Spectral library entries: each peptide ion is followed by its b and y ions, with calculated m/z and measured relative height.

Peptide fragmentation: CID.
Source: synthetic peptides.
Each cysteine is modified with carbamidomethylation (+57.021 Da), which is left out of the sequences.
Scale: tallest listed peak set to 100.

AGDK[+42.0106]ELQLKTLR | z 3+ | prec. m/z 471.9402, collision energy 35
175.119	1	y1
244.093	6	b3
259.176	2	y4^2+
288.203	1	y2
315.719	6	y5^2+
379.748	10	y6^2+
389.251	12	y3
414.198	8	b4
436.290	48	y7^2+
500.811	58	y8^2+
517.346	7	y4
543.241	8	b5
585.864	69	y9^2+
630.430	6	y5
643.377	100	y10^2+
656.325	4	b6
671.888	81	y11^2+
758.488	2	y6
784.384	3	b7
871.572	1	y7
897.468	2	b8

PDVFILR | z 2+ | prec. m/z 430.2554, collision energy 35
175.119	6	y1
213.087	68	b2
288.203	14	y2
312.155	40	b3
401.287	37	y3
459.224	10	b4
548.355	96	y4
572.308	6	b5
647.424	100	y5
685.392	4	b6
762.451	41	y6

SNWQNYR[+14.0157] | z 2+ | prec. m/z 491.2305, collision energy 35
189.135	12	y1
202.082	35	b2
352.198	15	y2
388.162	26	b3
390.693	100	y5^2+
447.714	10	y6^2+
466.241	63	y3
516.220	10	b4
594.299	61	y4
630.263	7	b5
780.379	94	y5
793.326	5	b6

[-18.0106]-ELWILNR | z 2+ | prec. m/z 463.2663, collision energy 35
175.119	3	y1
225.123	2	b2
289.162	36	y2
351.208	22	y5^2+
402.246	100	y3
407.750	3	y6^2+
411.203	22	b3
515.330	20	y4
524.287	77	b4
637.371	35	b5
701.409	1	y5
751.414	4	b6

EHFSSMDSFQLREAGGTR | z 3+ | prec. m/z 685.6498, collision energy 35
267.109	6	b2
276.167	2	y2
414.177	6	b3
417.658	3	b7^2+
430.241	2	y8^2+
461.247	3	y5
494.270	2	y9^2+
501.209	1	b4
534.708	2	b9^2+
567.804	3	y10^2+
588.241	1	b5
611.320	18	y11^2+
655.280	2	b11^2+
668.834	11	y12^2+
719.282	2	b6
734.354	19	y13^2+
777.870	13	y14^2+
821.386	57	y15^2+
834.309	3	b7
890.391	2	b16^2+
894.920	100	y16^2+

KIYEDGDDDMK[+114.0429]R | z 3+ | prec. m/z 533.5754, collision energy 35
175.119	21	y1
203.128	8	b3^2+
209.132	3	y2^2+
242.186	14	b2
267.650	3	b4^2+
274.652	26	y3^2+
325.163	2	b5^2+
332.166	40	y4^2+
353.674	5	b6^2+
389.679	67	y5^2+
405.250	16	b3
411.187	7	b7^2+
417.257	88	y2
447.193	25	y6^2+
468.701	19	b8^2+
475.703	96	y7^2+
526.214	5	b9^2+
533.217	4	y8^2+
548.297	67	y3
591.735	7	b10^2+
597.738	10	y9^2+
649.319	47	b5
663.324	58	y4
679.270	100	y10^2+
706.341	11	b6
712.804	24	b11^2+
735.812	71	y11^2+
778.351	21	y5
821.368	32	b7
893.378	7	y6
936.395	18	b8
950.400	4	y7
1051.422	25	b9
1065.427	9	y8
1182.462	3	b10
1194.469	3	y9